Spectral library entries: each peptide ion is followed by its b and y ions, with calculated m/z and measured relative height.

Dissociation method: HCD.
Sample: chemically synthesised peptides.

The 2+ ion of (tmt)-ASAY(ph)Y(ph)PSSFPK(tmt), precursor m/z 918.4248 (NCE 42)
mz: 301.207 | rel: 36 | assignment: b1
mz: 376.276 | rel: 24 | assignment: y1
mz: 388.239 | rel: 30 | assignment: b2
mz: 459.276 | rel: 31 | assignment: b3
mz: 473.328 | rel: 100 | assignment: y2
mz: 620.397 | rel: 13 | assignment: y3
mz: 702.306 | rel: 23 | assignment: b4
mz: 707.429 | rel: 7 | assignment: y4
mz: 794.461 | rel: 3 | assignment: y5
mz: 891.514 | rel: 14 | assignment: y6
mz: 945.336 | rel: 9 | assignment: b5

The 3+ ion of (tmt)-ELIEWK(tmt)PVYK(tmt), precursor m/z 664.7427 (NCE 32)
mz: 359.213 | rel: 10 | assignment: b1
mz: 376.276 | rel: 10 | assignment: y1
mz: 472.297 | rel: 10 | assignment: b2
mz: 539.339 | rel: 13 | assignment: y2
mz: 546.863 | rel: 13 | assignment: y5^2
mz: 585.381 | rel: 10 | assignment: b3
mz: 629.384 | rel: 100 | assignment: b6^2
mz: 638.407 | rel: 3 | assignment: y3
mz: 639.902 | rel: 33 | assignment: y6^2
mz: 704.424 | rel: 13 | assignment: y7^2
mz: 714.424 | rel: 20 | assignment: b4
mz: 727.445 | rel: 13 | assignment: b8^2
mz: 735.460 | rel: 70 | assignment: y4
mz: 760.966 | rel: 10 | assignment: y8^2
mz: 808.976 | rel: 7 | assignment: b9^2
mz: 817.508 | rel: 17 | assignment: y9^2
mz: 900.503 | rel: 7 | assignment: b5

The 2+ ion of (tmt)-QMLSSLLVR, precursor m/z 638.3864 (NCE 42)
mz: 175.119 | rel: 100 | assignment: y1
mz: 274.187 | rel: 11 | assignment: y2
mz: 358.229 | rel: 47 | assignment: b1
mz: 387.271 | rel: 5 | assignment: y3
mz: 489.269 | rel: 33 | assignment: b2
mz: 500.355 | rel: 4 | assignment: y4
mz: 602.353 | rel: 20 | assignment: b3
mz: 674.420 | rel: 17 | assignment: y6
mz: 689.385 | rel: 18 | assignment: b4
mz: 776.417 | rel: 54 | assignment: b5
mz: 787.504 | rel: 18 | assignment: y7
mz: 889.501 | rel: 35 | assignment: b6
mz: 918.544 | rel: 24 | assignment: y8
mz: 1002.586 | rel: 15 | assignment: b7

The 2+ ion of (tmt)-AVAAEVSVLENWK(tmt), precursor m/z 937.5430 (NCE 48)
mz: 301.207 | rel: 100 | assignment: b1
mz: 376.276 | rel: 39 | assignment: y1
mz: 400.276 | rel: 63 | assignment: b2
mz: 471.313 | rel: 62 | assignment: b3
mz: 542.350 | rel: 36 | assignment: b4
mz: 562.355 | rel: 13 | assignment: y2
mz: 671.393 | rel: 49 | assignment: b5
mz: 676.398 | rel: 7 | assignment: y3
mz: 770.461 | rel: 13 | assignment: b6
mz: 805.441 | rel: 5 | assignment: y4
mz: 857.493 | rel: 11 | assignment: b7
mz: 918.525 | rel: 4 | assignment: y5
mz: 956.561 | rel: 2 | assignment: b8

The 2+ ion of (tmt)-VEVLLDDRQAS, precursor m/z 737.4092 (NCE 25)
mz: 329.239 | rel: 18 | assignment: b1
mz: 458.281 | rel: 16 | assignment: b2
mz: 461.247 | rel: 34 | assignment: y4
mz: 557.350 | rel: 9 | assignment: b3
mz: 576.274 | rel: 100 | assignment: y5
mz: 585.340 | rel: 19 | assignment: b8^2
mz: 649.369 | rel: 9 | assignment: b9^2
mz: 670.434 | rel: 11 | assignment: b4
mz: 684.888 | rel: 34 | assignment: b10^2
mz: 691.301 | rel: 6 | assignment: y6
mz: 783.518 | rel: 9 | assignment: b5
mz: 804.385 | rel: 6 | assignment: y7
mz: 898.545 | rel: 73 | assignment: b6
mz: 917.469 | rel: 7 | assignment: y8
mz: 1013.572 | rel: 17 | assignment: b7
mz: 1016.537 | rel: 10 | assignment: y9
mz: 1145.580 | rel: 8 | assignment: y10

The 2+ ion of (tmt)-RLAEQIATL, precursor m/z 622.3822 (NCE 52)
mz: 132.102 | rel: 27 | assignment: y1
mz: 233.150 | rel: 20 | assignment: y2
mz: 350.221 | rel: 100 | assignment: b4^2
mz: 386.271 | rel: 36 | assignment: b1
mz: 414.250 | rel: 46 | assignment: b5^2
mz: 470.793 | rel: 5 | assignment: b6^2
mz: 499.355 | rel: 8 | assignment: b2
mz: 570.393 | rel: 14 | assignment: b3
mz: 699.435 | rel: 74 | assignment: b4
mz: 827.494 | rel: 26 | assignment: b5
mz: 940.578 | rel: 2 | assignment: b6